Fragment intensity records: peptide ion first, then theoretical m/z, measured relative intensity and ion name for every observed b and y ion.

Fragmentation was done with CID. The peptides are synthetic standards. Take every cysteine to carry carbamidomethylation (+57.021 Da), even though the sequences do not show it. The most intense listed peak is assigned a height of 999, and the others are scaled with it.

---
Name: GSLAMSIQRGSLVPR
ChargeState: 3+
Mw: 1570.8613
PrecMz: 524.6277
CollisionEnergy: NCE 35
mz: [175.119, 242.666, 258.145, 272.172, 329.182, 371.240, 392.743, 456.772, 460.222, 472.753, 484.324, 501.263, 513.314, 544.779, 547.254, 556.830, 571.356, 601.322, 622.351, 628.378, 650.856, 657.869, 660.339, 699.382, 714.411, 757.927, 788.397]
h: [10, 20, 70, 40, 160, 140, 160, 240, 170, 350, 160, 100, 300, 150, 150, 599, 60, 110, 999, 210, 60, 799, 60, 20, 150, 30, 50]
ann: ["y1", "y4^2", "b3", "y2", "b4", "y3", "y7^2", "y8^2", "b5", "b9^2", "y4", "b10^2", "y9^2", "b11^2", "b6", "y10^2", "y5", "b12^2", "y11^2", "y6", "b13^2", "y12^2", "b7", "b14^2", "y13^2", "y14^2", "b8"]

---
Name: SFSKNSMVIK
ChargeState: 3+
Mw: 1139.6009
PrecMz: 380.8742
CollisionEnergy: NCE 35
mz: [130.602, 147.113, 225.621, 235.108, 245.657, 260.197, 282.642, 289.173, 322.140, 326.158, 346.194, 359.265, 391.679, 410.241, 441.213, 450.235, 453.758, 490.306, 497.755, 527.292, 564.278, 577.338, 651.310, 691.381]
h: [50, 70, 30, 210, 20, 60, 100, 20, 20, 40, 20, 220, 30, 20, 100, 110, 999, 40, 110, 90, 10, 20, 10, 20]
ann: ["y2^2", "y1", "b4^2", "b2", "y4^2", "y2", "b5^2", "y5^2", "b3", "b6^2", "y6^2", "y3", "b7^2", "y7^2", "b8^2", "b4", "y8^2", "y4", "b9^2", "y9^2", "b5", "y5", "b6", "y6"]

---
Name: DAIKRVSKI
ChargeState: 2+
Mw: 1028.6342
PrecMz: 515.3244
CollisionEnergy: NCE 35
mz: [187.071, 260.197, 300.155, 347.229, 365.750, 385.730, 422.292, 428.250, 446.297, 449.777, 457.811, 584.352, 602.398, 683.420, 730.493, 770.452, 843.577, 898.547]
h: [30, 30, 30, 20, 30, 20, 130, 10, 20, 999, 430, 30, 80, 40, 140, 60, 20, 10]
ann: ["b2", "y2", "b3", "y3", "y6^2", "b7^2", "y7^2", "b4", "y4", "b8^2", "y8^2", "b5", "y5", "b6", "y6", "b7", "y7", "b8"]